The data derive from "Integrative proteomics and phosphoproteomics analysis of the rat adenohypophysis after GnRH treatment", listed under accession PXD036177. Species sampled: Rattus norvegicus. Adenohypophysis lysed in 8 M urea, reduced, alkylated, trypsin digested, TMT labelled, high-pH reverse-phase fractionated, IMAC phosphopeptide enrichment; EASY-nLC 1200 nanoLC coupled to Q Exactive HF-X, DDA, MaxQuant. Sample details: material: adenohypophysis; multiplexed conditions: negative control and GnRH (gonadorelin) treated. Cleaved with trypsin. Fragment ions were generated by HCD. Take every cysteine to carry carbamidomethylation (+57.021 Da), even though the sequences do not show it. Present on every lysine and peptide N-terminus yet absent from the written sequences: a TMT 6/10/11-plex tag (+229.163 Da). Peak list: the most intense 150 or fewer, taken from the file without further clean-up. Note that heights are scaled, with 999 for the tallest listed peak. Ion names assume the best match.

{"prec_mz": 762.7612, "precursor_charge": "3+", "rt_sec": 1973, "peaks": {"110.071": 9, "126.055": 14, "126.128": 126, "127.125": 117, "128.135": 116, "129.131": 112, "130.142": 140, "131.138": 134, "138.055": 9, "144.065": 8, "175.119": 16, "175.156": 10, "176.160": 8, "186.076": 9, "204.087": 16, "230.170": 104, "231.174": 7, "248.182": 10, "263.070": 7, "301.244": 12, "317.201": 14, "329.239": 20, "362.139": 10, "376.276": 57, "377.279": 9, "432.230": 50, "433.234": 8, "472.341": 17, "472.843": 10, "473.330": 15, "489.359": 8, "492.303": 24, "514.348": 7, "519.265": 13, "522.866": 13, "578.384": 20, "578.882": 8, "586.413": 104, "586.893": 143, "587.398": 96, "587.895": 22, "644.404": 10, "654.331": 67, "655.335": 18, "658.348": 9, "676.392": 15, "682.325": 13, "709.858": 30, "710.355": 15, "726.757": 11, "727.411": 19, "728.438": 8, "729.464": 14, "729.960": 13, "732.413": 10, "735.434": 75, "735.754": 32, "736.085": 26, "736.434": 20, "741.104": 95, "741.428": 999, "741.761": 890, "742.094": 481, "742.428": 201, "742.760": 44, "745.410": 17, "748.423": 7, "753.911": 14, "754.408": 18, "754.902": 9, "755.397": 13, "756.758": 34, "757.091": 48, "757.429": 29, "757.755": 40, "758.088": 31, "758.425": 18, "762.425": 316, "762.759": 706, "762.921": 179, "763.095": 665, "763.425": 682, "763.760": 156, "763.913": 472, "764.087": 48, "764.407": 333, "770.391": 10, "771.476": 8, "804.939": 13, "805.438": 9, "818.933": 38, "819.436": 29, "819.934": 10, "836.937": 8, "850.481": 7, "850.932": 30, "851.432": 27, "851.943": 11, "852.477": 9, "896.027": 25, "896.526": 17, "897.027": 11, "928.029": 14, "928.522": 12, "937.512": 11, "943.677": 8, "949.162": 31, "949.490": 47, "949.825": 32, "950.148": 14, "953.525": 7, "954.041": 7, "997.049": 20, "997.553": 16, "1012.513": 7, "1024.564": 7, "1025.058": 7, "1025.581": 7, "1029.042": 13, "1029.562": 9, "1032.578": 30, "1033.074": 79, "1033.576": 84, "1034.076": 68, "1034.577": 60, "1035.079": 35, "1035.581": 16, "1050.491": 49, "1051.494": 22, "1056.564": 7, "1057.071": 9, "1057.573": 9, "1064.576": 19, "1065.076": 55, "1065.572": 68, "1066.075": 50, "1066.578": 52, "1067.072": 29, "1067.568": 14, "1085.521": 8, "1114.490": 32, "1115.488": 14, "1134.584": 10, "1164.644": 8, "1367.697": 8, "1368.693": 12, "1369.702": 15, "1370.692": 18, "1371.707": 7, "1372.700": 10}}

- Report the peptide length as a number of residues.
  14 residues long.

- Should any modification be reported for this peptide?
  Yes: oxidation on M5.

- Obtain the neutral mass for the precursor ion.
  From (m/z − 1.00728) × 3 we get 2285.262 Da.

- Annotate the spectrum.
  tag reporter 126.128, tag reporter 127.125, tag reporter 128.135, tag reporter 129.131, tag reporter 130.142, tag reporter 131.138, whole tag 230.170, whole tag M+1 231.174, b1 317.201, y1 376.276, y1 M+1 377.279, b2 432.230, b2 M+1 433.234, y4²⁺ 472.341, y4²⁺ M+1 472.843, y2 489.359, y5-NH3²⁺ 514.348, b3 519.265, y5²⁺ 522.866, y6-NH3²⁺ 578.384, y6-NH3²⁺ M+1 578.882, y3 586.413, y6²⁺ 586.893, y6²⁺ M+1 587.398, y6²⁺ M+2 587.895, y7²⁺ 644.404, a4 654.331, a4 M+1 655.335, b4 682.325, y9²⁺ 729.464, y9²⁺ M+1 729.960, prec-CH4SO³⁺ 741.428, prec-CH4SO³⁺ M+1 741.761, prec-CH4SO³⁺ M+2 742.094, prec-CH4SO³⁺ M+3 742.428, prec-H2O³⁺ 756.758, prec-H2O³⁺ M+1 757.091, prec-H2O³⁺ M+2 757.429, prec³⁺ 762.759, prec³⁺ M+1 763.095, prec³⁺ M+2 763.425, prec³⁺ M+3 763.760, b11²⁺ 850.932, b11²⁺ M+1 851.432, y12-CH4SO²⁺ 896.027, y12-CH4SO²⁺ M+1 896.526, y12-CH4SO²⁺ M+2 897.027, y12²⁺ 928.029, y4 943.677, b8-CH4SO 1050.491, b8-CH4SO M+1 1051.494, b8 1114.490, b8 M+1 1115.488

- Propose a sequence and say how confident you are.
  SDSYM(ox)GLDQTKPLK
How sure: 0.99

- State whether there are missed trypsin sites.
  Count: 0.

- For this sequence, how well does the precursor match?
  The m/z calculates to 762.7588, so the error is +3.1 ppm.

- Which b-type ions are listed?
  b1, b2, b3, b4, b8 and b11.